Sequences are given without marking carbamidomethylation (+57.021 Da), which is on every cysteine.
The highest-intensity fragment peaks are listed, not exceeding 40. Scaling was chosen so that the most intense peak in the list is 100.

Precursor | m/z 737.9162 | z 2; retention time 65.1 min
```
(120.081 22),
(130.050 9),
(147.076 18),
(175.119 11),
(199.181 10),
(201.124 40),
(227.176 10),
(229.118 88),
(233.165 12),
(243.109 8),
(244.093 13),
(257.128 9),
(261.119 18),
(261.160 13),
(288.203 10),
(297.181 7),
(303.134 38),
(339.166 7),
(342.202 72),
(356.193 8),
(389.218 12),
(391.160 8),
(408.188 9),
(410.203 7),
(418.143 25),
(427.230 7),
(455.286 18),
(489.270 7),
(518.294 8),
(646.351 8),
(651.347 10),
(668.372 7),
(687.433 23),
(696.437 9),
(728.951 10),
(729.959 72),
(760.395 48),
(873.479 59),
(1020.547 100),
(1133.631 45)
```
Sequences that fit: {"DLLLFINQTELR": 0.99}
PTMs: none; Chemical formula: C67H111N17O20; Calculated mass: 1473.8191 Da; Precursor mass error: -0.9 ppm; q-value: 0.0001; Organism: Synechocystis sp.; Precursor neutral mass: 1473.818 Da
Interpreted peaks: 1020.547 y8, 229.118 b2, 342.202 b3, 873.479 y7, 760.395 y6, 1133.631 y9, 201.124 a2, 120.081 immonium F, 455.286 b4, 261.160 int(LF), 233.165 int(LF-CO), 175.119 y1, 288.203 y2, 199.181 int(LL-CO), 227.176 int(LL), 356.193 int(INQ), 243.109 int(NQ), 646.351 y5, 518.294 y4

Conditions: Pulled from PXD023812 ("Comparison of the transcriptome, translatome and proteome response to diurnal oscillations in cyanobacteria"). The sample analysed here came from Synechocystis sp. PCC 6803 substr. GT-I. Recorded for this sample: strain: PCC 6803 substrain GT-I; material: cells; medium: BG-11; setting: turbidostat photobioreactor, artificial day-night light regime, 7% CO2. Protein digestion was performed with trypsin. MS/MS on Q Exactive HF, fragmentation by HCD.